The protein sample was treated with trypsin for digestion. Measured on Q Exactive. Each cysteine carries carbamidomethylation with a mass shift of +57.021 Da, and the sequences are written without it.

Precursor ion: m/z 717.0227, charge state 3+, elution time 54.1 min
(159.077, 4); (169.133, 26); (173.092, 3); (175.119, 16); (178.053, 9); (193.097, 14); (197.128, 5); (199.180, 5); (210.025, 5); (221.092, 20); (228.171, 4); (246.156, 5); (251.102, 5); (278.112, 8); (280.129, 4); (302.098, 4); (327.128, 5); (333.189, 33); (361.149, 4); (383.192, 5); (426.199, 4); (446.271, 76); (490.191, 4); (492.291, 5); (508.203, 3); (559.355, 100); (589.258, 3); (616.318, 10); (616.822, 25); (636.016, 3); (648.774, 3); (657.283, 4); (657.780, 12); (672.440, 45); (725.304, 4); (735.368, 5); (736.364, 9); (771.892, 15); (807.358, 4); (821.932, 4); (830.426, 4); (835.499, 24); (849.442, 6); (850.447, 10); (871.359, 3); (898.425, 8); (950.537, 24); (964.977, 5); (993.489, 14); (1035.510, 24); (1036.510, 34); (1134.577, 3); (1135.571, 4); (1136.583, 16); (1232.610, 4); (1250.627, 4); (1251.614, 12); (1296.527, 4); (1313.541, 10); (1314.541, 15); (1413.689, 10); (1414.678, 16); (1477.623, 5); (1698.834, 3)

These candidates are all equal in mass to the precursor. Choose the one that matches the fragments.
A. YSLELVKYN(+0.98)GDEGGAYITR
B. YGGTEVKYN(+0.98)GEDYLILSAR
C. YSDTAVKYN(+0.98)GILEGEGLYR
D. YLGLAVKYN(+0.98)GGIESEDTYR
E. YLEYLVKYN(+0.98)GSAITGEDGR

Answer: B, YGGTEVKYN(+0.98)GEDYLILSAR.

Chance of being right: 0.99
Fragment assignments: 175.119 -> y1 | 246.156 -> y2 | 333.189 -> y3 | 446.271 -> y4 | 559.355 -> y5 | 672.440 -> y6 | 835.499 -> y7 | 950.537 -> y8 | 1136.583 -> y10 | 1251.614 -> y11 | 1414.678 -> y12 | 771.892 -> y13²⁺ | 964.977 -> y17²⁺ | 993.489 -> y18²⁺ | 221.092 -> b2 | 278.112 -> b3 | 508.203 -> b5 | 735.368 -> b7 | 898.425 -> b8 | 1314.541 -> b12 | 657.780 -> b12²⁺ | 1477.623 -> b13 | 361.149 -> b4-H2O | 490.191 -> b5-H2O | 589.258 -> b6-H2O | 1296.527 -> b12-H2O | 648.774 -> b12-H2O²⁺ | 193.097 -> a2 | 159.077 -> internal GT | 228.171 -> internal VK | 302.098 -> internal N(+0.98)GE